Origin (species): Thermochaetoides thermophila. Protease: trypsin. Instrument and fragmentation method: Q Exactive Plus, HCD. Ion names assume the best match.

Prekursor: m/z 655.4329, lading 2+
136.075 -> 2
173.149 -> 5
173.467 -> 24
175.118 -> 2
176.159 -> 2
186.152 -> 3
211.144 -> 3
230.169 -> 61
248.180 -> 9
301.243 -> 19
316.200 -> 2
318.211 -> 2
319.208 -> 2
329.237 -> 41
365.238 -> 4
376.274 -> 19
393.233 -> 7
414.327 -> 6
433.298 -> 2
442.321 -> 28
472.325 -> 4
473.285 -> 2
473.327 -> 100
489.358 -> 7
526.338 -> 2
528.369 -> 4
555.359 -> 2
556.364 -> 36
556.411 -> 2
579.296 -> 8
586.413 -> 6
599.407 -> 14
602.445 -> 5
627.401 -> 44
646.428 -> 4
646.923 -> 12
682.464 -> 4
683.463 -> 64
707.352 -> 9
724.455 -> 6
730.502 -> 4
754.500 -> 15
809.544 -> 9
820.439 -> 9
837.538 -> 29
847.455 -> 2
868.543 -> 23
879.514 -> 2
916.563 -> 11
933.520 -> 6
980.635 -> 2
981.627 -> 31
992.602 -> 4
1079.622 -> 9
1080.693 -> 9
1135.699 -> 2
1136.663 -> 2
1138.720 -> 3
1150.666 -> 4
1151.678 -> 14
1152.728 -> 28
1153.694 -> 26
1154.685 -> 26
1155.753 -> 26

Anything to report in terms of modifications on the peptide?
Yes - a TMT 6/10/11-plex tag on the N-terminus and a TMT 6/10/11-plex tag on K8.

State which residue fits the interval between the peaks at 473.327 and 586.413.
A residue mass of 113.084, that of leucine or isoleucine (L/I), matches the observed gap of 113.086.

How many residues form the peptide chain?
8 residues.

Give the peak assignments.
y1 376.274
y2 473.327
y3 586.413
y4 683.463
y5 754.500
y6 868.543
y7 981.627
b1 329.237
b2 442.321
b3 556.364
b4 627.401
b5 724.455
b6 837.538
a1 301.243
a2 414.327
a3 528.369
a4 599.407
a6 809.544
prec-H2O^2+ 646.428
prec-NH3^2+ 646.923
internal-PL 211.144
whole tag 230.169

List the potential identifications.
(+229.16)-VINAPLPK(+229.16)
Conf.: 0.99
Apparently also in the isolation window: (+229.16)-YGEQLLK(+229.16) (2+), giving y2 489.358, b3 579.296, y3 602.445, b4 707.352, y4 730.502, b5 820.439, y6 916.563, b6 933.520